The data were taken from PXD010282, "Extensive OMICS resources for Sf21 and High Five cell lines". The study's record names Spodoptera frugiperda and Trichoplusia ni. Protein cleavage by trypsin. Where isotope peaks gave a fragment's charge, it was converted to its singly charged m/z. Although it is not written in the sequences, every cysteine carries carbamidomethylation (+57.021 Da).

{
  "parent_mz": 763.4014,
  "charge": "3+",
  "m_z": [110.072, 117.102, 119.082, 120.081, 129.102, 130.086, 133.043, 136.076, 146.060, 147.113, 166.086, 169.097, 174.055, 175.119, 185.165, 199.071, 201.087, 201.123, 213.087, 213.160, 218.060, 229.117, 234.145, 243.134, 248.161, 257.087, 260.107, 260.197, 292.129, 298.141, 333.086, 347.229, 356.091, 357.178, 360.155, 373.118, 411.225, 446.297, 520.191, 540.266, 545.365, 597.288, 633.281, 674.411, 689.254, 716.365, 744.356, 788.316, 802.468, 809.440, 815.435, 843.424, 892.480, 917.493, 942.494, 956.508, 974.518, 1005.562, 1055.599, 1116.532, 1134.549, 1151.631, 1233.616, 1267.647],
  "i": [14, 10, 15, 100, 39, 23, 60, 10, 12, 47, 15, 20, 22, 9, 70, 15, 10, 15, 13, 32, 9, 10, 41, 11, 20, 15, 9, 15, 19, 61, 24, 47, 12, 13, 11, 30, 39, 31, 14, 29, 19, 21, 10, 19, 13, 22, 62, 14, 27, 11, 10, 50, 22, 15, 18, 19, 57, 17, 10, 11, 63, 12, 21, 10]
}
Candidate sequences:
1. VLPAELEGFVVCGDGAEVVLSK (very strong)
PTMs: only the fixed ones; Monoisotopic mass: 2287.1770 Da; Cleavages seen: 14 of 21; Measured neutral mass: 2287.182 Da; Residues whose order the peaks leave open: V1-L2, P3-G8, G15-A16
Identified fragments: 120.081 -> immonium F; 185.165 -> a2; 1134.549 -> y11; 298.141 -> int PAE; 133.043 -> immonium C(cam); 974.518 -> y10; 147.113 -> y1; 347.229 -> y3; 234.145 -> y2; 411.225 -> int LPAE; 129.102 -> y1-H2O; 213.160 -> b2; 446.297 -> y4; 540.266 -> int PAELE; 802.468 -> y8; 333.086 -> int CGD; 130.086 -> y1-NH3; 597.288 -> int PAELEG; 1233.616 -> y12; 169.097 -> int PA; 956.508 -> b9; 545.365 -> y5; 674.411 -> y6; 917.493 -> y9; 201.123 -> int LS; 357.178 -> int GAEV; 243.134 -> int EL; 809.440 -> b8; 1116.532 -> y11-H2O; 229.117 -> int EV; 201.087 -> int AE; 260.107 -> int VC; 218.060 -> int CG